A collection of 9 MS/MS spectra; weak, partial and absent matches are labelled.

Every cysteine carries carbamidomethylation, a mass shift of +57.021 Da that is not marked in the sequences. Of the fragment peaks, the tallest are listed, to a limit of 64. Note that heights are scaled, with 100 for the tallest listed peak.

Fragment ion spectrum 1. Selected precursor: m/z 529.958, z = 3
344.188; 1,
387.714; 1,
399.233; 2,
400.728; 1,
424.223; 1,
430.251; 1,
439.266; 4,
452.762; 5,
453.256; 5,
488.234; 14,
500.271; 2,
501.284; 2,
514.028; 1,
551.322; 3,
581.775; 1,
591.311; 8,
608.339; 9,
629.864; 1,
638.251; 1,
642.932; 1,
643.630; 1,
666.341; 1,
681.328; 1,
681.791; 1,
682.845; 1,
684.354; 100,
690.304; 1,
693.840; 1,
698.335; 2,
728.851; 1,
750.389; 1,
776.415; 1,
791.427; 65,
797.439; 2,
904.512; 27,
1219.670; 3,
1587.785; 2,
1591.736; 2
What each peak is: no assignments
Possible identities: unassigned

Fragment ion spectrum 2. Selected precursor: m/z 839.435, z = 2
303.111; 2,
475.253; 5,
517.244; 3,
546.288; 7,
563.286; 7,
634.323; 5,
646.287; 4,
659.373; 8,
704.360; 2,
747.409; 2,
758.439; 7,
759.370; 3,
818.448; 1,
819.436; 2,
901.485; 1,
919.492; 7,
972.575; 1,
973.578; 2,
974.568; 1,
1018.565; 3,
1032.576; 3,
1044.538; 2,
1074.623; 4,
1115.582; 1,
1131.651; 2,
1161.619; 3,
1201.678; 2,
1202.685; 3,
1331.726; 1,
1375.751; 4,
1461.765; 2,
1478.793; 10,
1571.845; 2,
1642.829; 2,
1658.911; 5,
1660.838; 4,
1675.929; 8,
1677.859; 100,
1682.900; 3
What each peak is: no assignments
Possible identities: not identified

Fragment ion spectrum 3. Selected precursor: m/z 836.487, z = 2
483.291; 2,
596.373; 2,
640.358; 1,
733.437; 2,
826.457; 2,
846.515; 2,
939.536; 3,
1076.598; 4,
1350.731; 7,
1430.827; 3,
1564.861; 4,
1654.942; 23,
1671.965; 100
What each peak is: y5 (640.358); y7 (826.457); y8 (939.536); y9 (1076.598); y12 (1430.827); b4 (483.291); b5 (596.373); b6 (733.437); b7 (846.515); precursor (1671.965)
Possible identities: {"QLQLLHLSVSLQHR": 0.90}
Calculated monoisotopic mass: 1670.9580 Da

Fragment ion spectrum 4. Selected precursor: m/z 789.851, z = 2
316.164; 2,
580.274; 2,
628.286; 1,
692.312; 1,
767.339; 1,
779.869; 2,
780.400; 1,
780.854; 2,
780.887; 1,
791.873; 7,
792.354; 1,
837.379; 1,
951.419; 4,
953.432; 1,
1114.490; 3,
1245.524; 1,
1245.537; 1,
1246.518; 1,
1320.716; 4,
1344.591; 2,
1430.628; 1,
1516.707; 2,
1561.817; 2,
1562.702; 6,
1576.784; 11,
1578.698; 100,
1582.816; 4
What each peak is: y5 (580.274); y7 (837.379); y8 (951.419); y9 (1114.490); y10 (1245.524); y11 (1344.591); b5 (628.286); b3-H2O (316.164); precursor-H2O++ (780.854); precursor (1578.698); y10 13C (1246.518)
Possible identities: {"FSVMYNEQM[Oxidation]ASQK": 0.90}
Calculated monoisotopic mass: 1577.6854 Da; Species: Mus musculus

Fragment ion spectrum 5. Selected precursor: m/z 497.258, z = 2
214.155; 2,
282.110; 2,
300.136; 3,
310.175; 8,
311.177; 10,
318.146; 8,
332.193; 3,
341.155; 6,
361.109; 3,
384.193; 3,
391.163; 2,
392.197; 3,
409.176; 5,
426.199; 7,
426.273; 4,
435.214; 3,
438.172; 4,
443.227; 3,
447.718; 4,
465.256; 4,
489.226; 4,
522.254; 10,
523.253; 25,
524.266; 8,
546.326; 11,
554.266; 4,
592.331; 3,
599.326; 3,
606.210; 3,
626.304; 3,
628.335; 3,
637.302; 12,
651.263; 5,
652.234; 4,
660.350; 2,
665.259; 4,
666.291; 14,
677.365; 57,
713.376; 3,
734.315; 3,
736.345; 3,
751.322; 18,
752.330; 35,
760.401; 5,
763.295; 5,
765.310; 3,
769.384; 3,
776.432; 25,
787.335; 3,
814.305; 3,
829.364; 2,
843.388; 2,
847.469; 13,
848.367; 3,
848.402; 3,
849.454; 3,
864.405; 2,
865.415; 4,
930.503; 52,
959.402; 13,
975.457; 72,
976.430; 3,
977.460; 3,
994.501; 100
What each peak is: no assignments
Possible identities: no reliable match

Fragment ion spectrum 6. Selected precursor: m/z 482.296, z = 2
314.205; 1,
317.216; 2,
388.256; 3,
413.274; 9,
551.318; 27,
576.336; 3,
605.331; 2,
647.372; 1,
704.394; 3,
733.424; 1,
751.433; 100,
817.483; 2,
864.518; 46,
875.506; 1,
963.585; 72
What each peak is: no assignments
Possible identities: no confident match

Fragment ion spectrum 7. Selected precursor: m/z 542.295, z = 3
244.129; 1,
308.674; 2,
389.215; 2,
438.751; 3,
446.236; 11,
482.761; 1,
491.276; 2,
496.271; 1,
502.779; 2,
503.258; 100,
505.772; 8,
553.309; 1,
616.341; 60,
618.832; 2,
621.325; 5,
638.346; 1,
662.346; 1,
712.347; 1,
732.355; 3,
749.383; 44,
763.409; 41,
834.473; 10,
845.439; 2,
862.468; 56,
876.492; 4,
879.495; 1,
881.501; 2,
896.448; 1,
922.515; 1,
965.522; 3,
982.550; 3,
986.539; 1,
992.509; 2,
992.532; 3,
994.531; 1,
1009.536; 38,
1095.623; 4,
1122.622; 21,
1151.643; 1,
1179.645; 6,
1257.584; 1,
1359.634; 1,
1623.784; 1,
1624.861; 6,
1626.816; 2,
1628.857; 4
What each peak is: no assignments
Possible identities: no reliable match

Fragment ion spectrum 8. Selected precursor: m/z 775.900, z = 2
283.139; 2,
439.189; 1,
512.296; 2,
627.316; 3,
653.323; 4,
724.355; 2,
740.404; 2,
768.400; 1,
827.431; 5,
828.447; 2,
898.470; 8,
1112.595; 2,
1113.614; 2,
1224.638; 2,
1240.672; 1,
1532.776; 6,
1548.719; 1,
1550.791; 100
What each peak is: no assignments
Possible identities: unassigned

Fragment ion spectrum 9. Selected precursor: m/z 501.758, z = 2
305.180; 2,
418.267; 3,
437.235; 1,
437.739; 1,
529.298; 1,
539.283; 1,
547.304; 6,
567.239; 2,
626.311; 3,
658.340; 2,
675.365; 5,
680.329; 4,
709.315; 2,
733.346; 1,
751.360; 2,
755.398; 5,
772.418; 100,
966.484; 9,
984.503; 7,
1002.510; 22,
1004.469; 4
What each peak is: y3 (305.180); y4 (418.267); y5 (547.304); y6 (675.365); y7 (772.418); y8++ (437.235); y5-H2O (529.298); y6-NH3 (658.340); y7-NH3 (755.398); b5-H2O (567.239); b6-H2O (680.329); b7-H2O (751.360); precursor (1002.510); internal-PQEIA (539.283); internal-PQEIAS (626.311); y8++ 13C (437.739)
Possible identities: {"ETPQEIASK": 0.99}
Calculated monoisotopic mass: 1001.5029 Da; Species: Mus musculus

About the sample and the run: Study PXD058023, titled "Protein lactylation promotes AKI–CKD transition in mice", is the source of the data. The biological material was derived from Mus musculus. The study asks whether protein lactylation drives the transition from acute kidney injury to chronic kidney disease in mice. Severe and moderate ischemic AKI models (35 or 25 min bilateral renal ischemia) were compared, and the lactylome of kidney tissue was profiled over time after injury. Protease for the digest: trypsin. The experiment used timsTOF Pro as its mass spectrometer. The peak lists were processed by MaxQuant, which moves fragments of known charge to their 1+ m/z.